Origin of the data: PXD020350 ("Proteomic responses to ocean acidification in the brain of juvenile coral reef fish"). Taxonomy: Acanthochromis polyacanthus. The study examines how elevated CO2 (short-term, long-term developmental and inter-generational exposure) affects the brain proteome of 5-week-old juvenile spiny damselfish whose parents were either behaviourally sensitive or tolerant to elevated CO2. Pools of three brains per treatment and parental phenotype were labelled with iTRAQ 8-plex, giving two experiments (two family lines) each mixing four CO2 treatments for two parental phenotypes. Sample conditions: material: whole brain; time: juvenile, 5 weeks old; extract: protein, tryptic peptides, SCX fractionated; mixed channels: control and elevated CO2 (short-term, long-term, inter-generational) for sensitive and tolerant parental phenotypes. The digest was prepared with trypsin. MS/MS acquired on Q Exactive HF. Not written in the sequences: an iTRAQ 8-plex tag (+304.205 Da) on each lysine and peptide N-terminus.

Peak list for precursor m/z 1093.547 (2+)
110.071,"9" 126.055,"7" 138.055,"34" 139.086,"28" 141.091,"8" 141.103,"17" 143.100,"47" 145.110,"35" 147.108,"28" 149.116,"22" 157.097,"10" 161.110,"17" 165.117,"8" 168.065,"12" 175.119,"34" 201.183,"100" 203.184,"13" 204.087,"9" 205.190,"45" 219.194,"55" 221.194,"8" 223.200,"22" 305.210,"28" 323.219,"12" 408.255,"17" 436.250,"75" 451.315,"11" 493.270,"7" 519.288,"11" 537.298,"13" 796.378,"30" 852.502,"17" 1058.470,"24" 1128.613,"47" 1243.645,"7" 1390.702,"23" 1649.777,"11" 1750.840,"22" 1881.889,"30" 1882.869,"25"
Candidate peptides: {"MTGSDFDFENMKR": "confident, 99%"}
Chemical formula: C80[13C]14H148N24[15N]2O29S2
Monoisotopic mass: 2185.0757 Da
Matched intensity: 37%
Cleavages seen: 7 of 12
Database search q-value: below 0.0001
Marked peaks: 175.119 y1+, 305.210 cleaved tag, 408.255 a1+, 436.250 b1+, 519.288 b2-H2O+, 537.298 b2+, 796.378 b5+, 852.502 y4+, 1058.470 b7+, 1128.613 y6+, 1243.645 y7+, 1390.702 y8+, 1649.777 y11+, 1750.840 y12+